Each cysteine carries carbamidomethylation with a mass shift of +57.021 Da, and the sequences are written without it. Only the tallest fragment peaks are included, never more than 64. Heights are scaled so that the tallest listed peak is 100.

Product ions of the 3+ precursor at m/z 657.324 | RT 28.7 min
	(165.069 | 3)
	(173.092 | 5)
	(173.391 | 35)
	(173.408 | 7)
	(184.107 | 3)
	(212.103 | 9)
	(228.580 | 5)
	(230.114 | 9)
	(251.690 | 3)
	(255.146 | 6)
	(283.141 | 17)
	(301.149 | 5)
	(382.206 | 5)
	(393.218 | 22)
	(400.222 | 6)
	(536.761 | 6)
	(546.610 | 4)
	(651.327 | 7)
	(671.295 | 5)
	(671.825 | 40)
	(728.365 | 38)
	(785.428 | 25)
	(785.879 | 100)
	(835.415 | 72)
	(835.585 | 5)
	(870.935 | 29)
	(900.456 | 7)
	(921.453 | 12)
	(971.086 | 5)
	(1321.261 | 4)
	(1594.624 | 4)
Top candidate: GATAVDLGNVGDDPDEIRR (almost certain)
PTMs: none | Monoisotopic mass: 1968.9501 Da | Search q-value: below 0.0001 | From protein: Molybdopterin molybdenumtransferase (moeA, A0A0D8FYS6) | Termini: one end was not made by the enzyme | Residues the ladder does not order: G1-A2, G8-V10, G11-D12, P14-R19
Explained peaks: y6 (785.428) | y6++ (393.218) | y7 (900.456) | y9++ (536.761) | y12++ (671.825) | y13++ (728.365) | y14++ (785.879) | y15++ (835.415) | y16++ (870.935) | y17++ (921.453) | b3 (230.114) | b4 (301.149) | b5 (400.222) | b3-H2O (212.103) | b4-H2O (283.141) | b5-H2O (382.206) | precursor-H2O+++ (651.327) | internal AT (173.092)

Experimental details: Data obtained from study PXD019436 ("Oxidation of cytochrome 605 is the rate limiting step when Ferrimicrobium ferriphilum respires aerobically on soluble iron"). The sample derives from Ferrimicrobium acidiphilum DSM 19497. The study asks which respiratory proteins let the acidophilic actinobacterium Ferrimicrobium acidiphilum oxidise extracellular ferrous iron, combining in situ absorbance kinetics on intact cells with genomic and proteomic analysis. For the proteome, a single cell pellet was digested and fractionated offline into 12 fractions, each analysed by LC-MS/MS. Experimental condition: run type: fraction series; strain: DSM 19497; material: cells; fraction: basic reverse phase fraction 04. Enzyme used for proteolysis: trypsin. The fragmentation method was HCD, and the measurements were made on Orbitrap Fusion.